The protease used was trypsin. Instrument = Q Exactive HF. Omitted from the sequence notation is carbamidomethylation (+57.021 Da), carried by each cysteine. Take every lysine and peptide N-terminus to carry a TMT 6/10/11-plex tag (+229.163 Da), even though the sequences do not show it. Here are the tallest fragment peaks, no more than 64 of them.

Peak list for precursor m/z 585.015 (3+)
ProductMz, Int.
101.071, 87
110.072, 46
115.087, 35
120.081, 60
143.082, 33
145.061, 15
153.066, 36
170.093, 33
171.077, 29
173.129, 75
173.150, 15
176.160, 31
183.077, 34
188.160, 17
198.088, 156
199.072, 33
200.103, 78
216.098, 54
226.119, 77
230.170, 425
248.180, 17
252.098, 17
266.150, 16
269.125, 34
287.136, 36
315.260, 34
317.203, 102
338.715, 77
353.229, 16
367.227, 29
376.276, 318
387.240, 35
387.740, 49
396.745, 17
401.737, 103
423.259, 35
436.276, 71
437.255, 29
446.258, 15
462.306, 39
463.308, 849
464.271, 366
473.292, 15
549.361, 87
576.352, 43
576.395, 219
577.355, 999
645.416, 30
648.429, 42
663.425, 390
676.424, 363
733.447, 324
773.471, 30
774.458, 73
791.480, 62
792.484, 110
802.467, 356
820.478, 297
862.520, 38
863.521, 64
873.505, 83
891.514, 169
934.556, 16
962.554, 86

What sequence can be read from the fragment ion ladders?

For the precursor at m/z 585.015 in charge state 3+, the neutral mass is 1752.023 Da.

y ions, from the C-terminus, starting at water plus a proton (19.018):
y1 376.276: +357.258 = K(+229.16)
y2 463.308: +87.032 = S
y3 576.395: +113.087 = L/I
y4 663.425: +87.030 = S
y5 791.480: +128.055 = Q
y6 862.520: +71.040 = A
The whole peptide (MH+) lies 890.51 above the last y ion, matching an open gap

Beginning at a proton (1.007), read the b ions from the N-terminus:
b1 317.203: +316.196 = S with the terminal +229.16
b2 464.271: +147.068 = F
b3 577.355: +113.084 = L/I
b4 676.424: +99.069 = V
b5 733.447: +57.023 = G
b6 820.478: +87.031 = S
b7 891.514: +71.036 = A
b8 962.554: +71.040 = A

Peptide: SFLVGSAAQSLSK | calculated mass: 1752.019 Da. Caveat: nothing in these steps tells L from I.

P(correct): 0.99
Fragment annotation:
mz,ion
577.355,b3
463.308,y2
230.170,intact tag
663.425,y4
464.271,b2
676.424,b4
802.467,b6-H2O
733.447,b5
376.276,y1
820.478,b6
576.395,y3
891.514,b7
198.088,internal-QS-H2O
792.484,a6
317.203,b1
101.071,immonium Q
549.361,a3
962.554,b8
873.505,b7-H2O
200.103,internal-AQ
774.458,y5-NH3
436.276,a2
863.521,a7
791.480,y5
120.081,immonium F
216.098,internal-QS
648.429,a4
862.520,y6
287.136,internal-AQS
115.087,internal-AA-CO
387.240,y5-H2O++
269.125,internal-AQS-H2O
143.082,internal-AA
773.471,y5-H2O
645.416,y4-H2O
934.556,a8
145.061,internal-GS
446.258,b2-H2O